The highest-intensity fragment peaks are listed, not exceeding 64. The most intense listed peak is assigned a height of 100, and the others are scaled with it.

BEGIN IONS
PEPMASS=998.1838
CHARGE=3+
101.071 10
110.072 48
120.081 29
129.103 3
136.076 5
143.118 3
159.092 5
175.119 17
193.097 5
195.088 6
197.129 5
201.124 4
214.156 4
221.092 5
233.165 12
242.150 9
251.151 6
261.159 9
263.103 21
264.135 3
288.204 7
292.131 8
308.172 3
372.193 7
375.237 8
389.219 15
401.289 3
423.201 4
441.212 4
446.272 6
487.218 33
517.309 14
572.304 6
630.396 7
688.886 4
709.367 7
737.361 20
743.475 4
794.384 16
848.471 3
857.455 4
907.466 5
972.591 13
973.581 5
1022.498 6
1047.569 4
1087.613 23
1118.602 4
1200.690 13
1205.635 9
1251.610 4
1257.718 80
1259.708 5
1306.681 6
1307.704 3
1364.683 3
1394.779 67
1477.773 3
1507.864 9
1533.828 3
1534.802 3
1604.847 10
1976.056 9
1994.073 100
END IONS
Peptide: FLQLAAEN(deam)NWTVANLTSAAQYFHILR - speculative, 30%; else FLQLAAENN(deam)WTVANLTSAAQYFHILR - speculative, 25%; else FLQLAAENNWTVANLTSAAQYFHILR as its M+1 isotope - speculative, 25%; else something unlisted - speculative, 20%
What each peak is, taking the likeliest candidate: Q immonium 101.07, H immonium 110.07, F immonium 120.08, Y immonium 136.08, W immonium 159.09, y1 175.12, a2 233.17, b2 261.16, y2 288.20, b3-NH3 372.19, b3 389.22, y3 401.29, y6 848.47, y8 1047.57, y9 1118.60, y10 1205.64, y11 1306.68, y13 1533.83, y14 1604.85

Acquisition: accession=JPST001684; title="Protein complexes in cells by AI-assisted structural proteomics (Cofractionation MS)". Derived from Bacillus subtilis subsp. subtilis str. 168. Recorded for this sample: strain: 168. The peptides result from digestion with trypsin. Instrument for these spectra: Q Exactive.